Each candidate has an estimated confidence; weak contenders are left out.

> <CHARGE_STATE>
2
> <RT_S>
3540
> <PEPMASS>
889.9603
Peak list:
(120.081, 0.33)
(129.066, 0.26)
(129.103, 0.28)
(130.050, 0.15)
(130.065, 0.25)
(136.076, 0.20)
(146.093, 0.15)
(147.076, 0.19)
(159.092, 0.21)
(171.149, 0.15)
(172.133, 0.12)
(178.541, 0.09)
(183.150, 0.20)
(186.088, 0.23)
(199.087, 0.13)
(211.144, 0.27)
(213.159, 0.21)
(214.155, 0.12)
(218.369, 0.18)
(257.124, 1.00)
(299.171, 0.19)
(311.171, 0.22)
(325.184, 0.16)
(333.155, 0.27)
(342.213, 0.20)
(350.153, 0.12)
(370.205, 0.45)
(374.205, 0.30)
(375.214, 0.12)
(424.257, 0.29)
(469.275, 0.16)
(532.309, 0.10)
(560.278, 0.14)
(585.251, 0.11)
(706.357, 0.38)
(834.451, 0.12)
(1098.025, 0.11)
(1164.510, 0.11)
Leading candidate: AGQLVVFDDKPLYWQ
Reliability: 99%
Alternatives: nothing close
PTMs: none
Elemental formula: C85H123N19O23
Mass error: +1.2 ppm
Intensity explained: 66%
Measured neutral mass: 1777.906 Da
Stretches of unproven order: A1-G2, V6-D9, P11-Y13
Peak assignments: y_1 +Q at 147.076, y_2 +W at 333.155, y_5 +PLY at 706.357, y_6 +K at 834.451, b_2 +AG at 129.066, b_3 +Q at 257.124, b_4 +L at 370.205, b_5 +V at 469.275, y_1-17 at 130.050, a_4 at 342.213, PL-28 internal at 183.150, GQ internal at 186.088, PL internal at 211.144, LV internal at 213.159, GQL internal at 299.171, YW internal at 350.153, PLY internal at 374.205, imm F at 120.081, imm Y at 136.076, imm W at 159.092

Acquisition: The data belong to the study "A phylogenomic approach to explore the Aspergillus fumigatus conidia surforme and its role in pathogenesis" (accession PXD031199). Digestion protease: trypsin. The measurements were made on Q Exactive HF.